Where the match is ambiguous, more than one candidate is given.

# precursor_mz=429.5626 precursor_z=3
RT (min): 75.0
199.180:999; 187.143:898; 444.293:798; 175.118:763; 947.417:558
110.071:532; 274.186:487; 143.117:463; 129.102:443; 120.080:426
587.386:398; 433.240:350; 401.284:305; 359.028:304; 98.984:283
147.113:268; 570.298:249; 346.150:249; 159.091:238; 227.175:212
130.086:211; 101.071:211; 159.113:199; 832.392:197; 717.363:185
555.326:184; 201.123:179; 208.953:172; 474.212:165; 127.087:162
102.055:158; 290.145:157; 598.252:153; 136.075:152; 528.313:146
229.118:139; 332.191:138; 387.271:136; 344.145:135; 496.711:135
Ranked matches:
1. ILLDDFHTGQK - confident
Mods: none
Elemental formula: C58H91N15O18
Error: -0.5 ppm
Matched intensity: 42%
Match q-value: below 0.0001
Species: Mytilus edulis
Observed mass: 1285.666 Da
Order taken from the database: G9-Q10
Labelled peaks:
199.180:999 "a2"; 187.143:898 "?"; 444.293:798 "?"; 175.118:763 "?"; 947.417:558 "y8"
110.071:532 "imm(H)"; 274.186:487 "?"; 143.117:463 "?"; 129.102:443 "y1-H2O"; 120.080:426 "imm(F)"
587.386:398 "?"; 433.240:350 "y4"; 401.284:305 "?"; 359.028:304 "?"; 98.984:283 "?"
147.113:268 "y1"; 570.298:249 "y5"; 346.150:249 "?"; 159.091:238 "?"; 227.175:212 "b2"
130.086:211 "y1-NH3"; 101.071:211 "imm(Q)"; 159.113:199 "?"; 832.392:197 "y7"; 717.363:185 "y6"
555.326:184 "?"; 201.123:179 "?"; 208.953:172 "?"; 474.212:165 "y8²⁺"; 127.087:162 "?"
102.055:158 "?"; 290.145:157 "?"; 598.252:153 "?"; 136.075:152 "?"; 528.313:146 "?"
229.118:139 "?"; 332.191:138 "y3"; 387.271:136 "?"; 344.145:135 "internal LDD"; 496.711:135 "?"

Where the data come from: Sample from Mytilus edulis. Conditions of this sample: material: digestive gland mitochondria; extract: phosphoprotein enrichment; treatment: normoxic control. Cleavage enzyme: trypsin. Tandem mass spectra were obtained on Q Exactive.